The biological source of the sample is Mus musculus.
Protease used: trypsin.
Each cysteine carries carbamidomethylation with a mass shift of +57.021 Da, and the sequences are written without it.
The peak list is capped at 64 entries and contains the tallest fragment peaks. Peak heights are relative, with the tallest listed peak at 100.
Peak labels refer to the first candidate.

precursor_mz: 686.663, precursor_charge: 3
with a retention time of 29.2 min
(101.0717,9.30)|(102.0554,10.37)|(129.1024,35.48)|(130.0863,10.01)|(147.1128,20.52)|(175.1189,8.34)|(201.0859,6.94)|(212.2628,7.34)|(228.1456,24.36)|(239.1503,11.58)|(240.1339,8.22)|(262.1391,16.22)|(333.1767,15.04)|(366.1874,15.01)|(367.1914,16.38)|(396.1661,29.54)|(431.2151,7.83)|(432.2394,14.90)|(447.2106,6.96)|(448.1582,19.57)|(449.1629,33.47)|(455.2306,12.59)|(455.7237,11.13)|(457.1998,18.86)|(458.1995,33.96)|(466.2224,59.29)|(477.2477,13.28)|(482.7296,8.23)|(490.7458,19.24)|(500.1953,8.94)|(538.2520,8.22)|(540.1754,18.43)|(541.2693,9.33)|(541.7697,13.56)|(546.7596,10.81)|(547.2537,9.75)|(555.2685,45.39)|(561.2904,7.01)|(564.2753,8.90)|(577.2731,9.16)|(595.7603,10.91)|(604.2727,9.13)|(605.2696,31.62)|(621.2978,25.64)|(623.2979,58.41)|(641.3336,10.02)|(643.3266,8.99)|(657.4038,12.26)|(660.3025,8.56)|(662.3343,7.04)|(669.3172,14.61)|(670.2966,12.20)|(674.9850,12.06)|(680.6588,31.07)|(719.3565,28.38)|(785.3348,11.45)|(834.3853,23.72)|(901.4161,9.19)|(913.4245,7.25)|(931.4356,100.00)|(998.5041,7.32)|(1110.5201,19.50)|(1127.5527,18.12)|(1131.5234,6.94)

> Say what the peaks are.
147.1128 -> y1 +K, 262.1391 -> y2 +D, 333.1767 -> y3 +A, 432.2394 -> y4 +V, 561.2904 -> y5 +E, 662.3343 -> y6 +T, 719.3565 -> y7 +G, 834.3853 -> y8 +D, 931.4356 -> y9 +P, 466.2224 -> y9++, 1131.5234 -> y11 +AE, 901.4161 -> y16++, 998.5041 -> b8, 1127.5527 -> b9 +E, 564.2753 -> b9++, 129.1024 -> y1-H2O, 130.0863 -> y1-NH3, 913.4245 -> y9-H2O, 239.1503 -> b2-H2O, 240.1339 -> b2-NH3, 455.2306 -> b7-H2O++, 455.7237 -> b7-NH3++, 490.7458 -> b8-H2O++, 1110.5201 -> b9-NH3, 555.2685 -> b9-H2O++, 101.0717 -> a1, 680.6588 -> parent-H2O+++, 201.0859 -> internal AE, 500.1953 -> internal PDGTE, 102.0554 -> E immonium

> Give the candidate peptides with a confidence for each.
QKQREEQAEPDGTEVADK
Chance of being right: 0.99